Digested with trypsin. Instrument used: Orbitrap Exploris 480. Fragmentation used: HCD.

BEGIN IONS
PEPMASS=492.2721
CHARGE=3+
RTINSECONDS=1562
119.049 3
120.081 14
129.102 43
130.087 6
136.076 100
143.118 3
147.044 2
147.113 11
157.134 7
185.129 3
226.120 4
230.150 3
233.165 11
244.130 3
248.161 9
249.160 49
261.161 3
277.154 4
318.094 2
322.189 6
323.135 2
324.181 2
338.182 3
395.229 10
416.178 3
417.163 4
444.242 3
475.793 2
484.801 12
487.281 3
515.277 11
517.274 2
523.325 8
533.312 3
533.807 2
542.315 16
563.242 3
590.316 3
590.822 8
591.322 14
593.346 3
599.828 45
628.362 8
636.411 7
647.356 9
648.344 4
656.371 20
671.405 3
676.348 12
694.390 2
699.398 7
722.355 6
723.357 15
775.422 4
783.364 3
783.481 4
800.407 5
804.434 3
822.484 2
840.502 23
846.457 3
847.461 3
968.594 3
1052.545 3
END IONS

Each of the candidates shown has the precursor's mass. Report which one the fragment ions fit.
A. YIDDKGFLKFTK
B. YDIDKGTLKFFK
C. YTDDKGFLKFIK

Best fit: A
Matched b and y ion counts: 13 for A, 8 for B and 2 for C.

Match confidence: very strong, 99%
Interpreted peaks: 120.081 is F immonium, 129.102 is y1-H2O, 130.087 is y1-NH3, 136.076 is Y immonium, 147.113 is y1, 230.150 is y2-H2O, 233.165 is internal FL-CO, 244.130 is internal DK, 248.161 is y2, 249.160 is a2, 261.161 is internal FL, 277.154 is b2, 395.229 is y3, 416.178 is internal DDKG, 475.793 is y8-H2O(2+), 484.801 is y8(2+), 523.325 is y4, 533.312 is y9-H2O(2+), 533.807 is y9-NH3(2+), 542.315 is y9(2+), 590.822 is y10-H2O(2+), 599.828 is y10(2+), 636.411 is y5, 656.371 is y11(2+), 783.481 is y6, 822.484 is y7-H2O, 840.502 is y7, 968.594 is y8